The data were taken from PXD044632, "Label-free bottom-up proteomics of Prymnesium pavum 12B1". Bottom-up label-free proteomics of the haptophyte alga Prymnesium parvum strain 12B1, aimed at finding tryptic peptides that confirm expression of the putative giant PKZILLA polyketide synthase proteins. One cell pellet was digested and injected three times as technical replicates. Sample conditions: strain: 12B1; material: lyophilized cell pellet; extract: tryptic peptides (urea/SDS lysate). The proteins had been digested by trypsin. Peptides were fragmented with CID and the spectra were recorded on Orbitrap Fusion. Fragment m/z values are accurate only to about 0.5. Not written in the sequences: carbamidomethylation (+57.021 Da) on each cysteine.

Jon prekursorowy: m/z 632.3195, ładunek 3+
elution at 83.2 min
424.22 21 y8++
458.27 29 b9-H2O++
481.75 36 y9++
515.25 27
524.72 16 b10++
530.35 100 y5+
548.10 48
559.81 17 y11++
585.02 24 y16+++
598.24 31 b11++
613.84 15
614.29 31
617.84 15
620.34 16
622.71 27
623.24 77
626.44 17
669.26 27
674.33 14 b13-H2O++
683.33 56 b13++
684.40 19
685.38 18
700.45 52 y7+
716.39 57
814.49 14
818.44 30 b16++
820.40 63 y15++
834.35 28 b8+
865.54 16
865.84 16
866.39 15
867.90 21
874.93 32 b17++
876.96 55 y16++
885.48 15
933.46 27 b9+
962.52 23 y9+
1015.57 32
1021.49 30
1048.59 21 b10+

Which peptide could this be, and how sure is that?
AAIDKYDGVDM[Oxidation]GLGNVLK, 99%